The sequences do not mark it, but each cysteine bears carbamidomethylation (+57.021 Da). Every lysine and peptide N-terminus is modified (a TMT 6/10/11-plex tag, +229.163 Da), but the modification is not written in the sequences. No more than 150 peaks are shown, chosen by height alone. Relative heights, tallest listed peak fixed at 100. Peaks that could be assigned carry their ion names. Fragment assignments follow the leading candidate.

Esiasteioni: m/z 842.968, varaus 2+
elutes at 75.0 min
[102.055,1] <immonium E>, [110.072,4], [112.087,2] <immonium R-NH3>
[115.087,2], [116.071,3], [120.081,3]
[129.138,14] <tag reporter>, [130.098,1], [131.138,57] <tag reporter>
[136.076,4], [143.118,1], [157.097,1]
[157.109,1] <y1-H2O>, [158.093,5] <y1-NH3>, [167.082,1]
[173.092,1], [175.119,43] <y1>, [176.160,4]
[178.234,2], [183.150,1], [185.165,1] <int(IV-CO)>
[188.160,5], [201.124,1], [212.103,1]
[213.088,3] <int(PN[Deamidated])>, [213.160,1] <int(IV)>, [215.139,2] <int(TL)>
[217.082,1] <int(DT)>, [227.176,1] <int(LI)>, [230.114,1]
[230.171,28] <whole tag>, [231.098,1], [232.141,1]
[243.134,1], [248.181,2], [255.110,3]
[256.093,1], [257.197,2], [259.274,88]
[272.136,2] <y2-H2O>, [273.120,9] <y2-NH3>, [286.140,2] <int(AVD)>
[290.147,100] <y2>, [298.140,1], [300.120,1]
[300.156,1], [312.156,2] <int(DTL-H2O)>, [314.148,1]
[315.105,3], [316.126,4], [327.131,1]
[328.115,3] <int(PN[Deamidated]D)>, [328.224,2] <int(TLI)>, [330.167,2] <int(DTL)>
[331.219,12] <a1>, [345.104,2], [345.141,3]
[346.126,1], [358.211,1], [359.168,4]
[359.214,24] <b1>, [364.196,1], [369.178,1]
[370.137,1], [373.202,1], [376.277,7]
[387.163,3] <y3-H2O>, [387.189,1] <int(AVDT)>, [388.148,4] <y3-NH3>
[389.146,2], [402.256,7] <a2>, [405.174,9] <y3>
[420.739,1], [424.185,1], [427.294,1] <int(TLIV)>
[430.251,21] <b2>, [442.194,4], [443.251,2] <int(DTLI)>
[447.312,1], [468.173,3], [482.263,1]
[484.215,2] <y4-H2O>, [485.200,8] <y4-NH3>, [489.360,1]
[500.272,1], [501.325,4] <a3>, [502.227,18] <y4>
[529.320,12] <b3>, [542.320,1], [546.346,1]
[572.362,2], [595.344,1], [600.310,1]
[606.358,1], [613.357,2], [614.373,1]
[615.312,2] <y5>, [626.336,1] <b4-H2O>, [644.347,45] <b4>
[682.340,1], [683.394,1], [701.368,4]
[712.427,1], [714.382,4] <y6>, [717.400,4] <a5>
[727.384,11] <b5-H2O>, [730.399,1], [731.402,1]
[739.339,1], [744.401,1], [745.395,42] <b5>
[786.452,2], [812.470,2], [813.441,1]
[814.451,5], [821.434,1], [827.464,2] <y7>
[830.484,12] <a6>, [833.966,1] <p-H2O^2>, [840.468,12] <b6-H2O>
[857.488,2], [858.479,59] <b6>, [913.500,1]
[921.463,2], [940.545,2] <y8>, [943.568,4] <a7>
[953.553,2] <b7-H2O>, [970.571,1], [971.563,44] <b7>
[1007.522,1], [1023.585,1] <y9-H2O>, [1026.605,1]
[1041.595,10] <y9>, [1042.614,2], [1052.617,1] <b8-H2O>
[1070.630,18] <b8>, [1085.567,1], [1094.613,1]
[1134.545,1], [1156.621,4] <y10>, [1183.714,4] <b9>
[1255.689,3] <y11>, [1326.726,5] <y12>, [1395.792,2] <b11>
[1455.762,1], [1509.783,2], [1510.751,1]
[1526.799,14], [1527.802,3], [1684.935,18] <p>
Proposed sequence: EAVDTLIVIPN[Deamidated]DR [high]
Modified residues: deamidation on N11
Monoisotopic mass: 1683.9246 Da
Share of listed intensity explained: 74%
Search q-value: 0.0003
Species: Bacillus subtilis
Measured neutral mass: 1683.921 Da
Residues the ladder does not order: none

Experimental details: The material is from Bacillus subtilis PY79. Sample details: strain: PY79; material: mature spores; extract: high pH reversed-phase peptide fraction; fraction: 1. Protein digestion was performed with trypsin. The experiment used Orbitrap Fusion as its mass spectrometer.